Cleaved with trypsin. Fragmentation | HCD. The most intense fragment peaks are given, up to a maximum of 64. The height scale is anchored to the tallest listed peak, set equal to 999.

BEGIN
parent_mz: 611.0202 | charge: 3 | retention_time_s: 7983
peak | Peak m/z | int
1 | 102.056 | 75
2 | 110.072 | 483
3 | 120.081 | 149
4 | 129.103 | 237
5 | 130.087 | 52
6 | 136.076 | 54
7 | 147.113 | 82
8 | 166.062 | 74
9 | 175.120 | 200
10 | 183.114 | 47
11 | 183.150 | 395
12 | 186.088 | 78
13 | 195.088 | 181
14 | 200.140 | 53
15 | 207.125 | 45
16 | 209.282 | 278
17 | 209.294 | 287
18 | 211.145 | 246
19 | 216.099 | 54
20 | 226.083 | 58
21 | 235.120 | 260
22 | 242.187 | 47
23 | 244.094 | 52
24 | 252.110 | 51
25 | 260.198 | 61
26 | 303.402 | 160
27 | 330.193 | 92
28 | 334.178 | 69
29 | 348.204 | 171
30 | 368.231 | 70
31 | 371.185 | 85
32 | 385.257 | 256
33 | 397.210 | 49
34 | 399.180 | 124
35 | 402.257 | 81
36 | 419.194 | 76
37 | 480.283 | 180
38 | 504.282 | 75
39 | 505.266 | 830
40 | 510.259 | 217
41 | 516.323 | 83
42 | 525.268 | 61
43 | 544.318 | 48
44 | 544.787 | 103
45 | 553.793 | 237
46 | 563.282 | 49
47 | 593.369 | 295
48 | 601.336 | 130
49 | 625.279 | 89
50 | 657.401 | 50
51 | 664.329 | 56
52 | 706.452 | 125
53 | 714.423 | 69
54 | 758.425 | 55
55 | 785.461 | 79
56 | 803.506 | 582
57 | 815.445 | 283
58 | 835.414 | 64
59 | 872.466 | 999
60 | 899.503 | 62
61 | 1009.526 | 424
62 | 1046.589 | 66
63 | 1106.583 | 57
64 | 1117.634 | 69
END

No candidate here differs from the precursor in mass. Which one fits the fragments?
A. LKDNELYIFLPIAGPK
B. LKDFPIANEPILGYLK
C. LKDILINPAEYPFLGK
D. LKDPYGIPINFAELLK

It is B, LKDFPIANEPILGYLK. Count the b and y ions that match: 2 for A, 15 for B, 2 for C and 3 for D.

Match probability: 99%
Annotated peaks:
* 147.113 = y1
* 260.198 = y2
* 480.283 = y4
* 593.369 = y5
* 706.452 = y6
* 803.506 = y7
* 402.257 = y7++
* 1046.589 = y9
* 1117.634 = y10
* 242.187 = b2
* 504.282 = b4
* 601.336 = b5
* 714.423 = b6
* 785.461 = b7
* 899.503 = b8
* 129.103 = y1-H2O
* 130.087 = y1-NH3
* 334.178 = internal LGY
* 525.268 = internal PIANE
* 544.318 = internal PILGY
* 657.401 = internal PILGYL
* 102.056 = E immonium
* 120.081 = F immonium
* 136.076 = Y immonium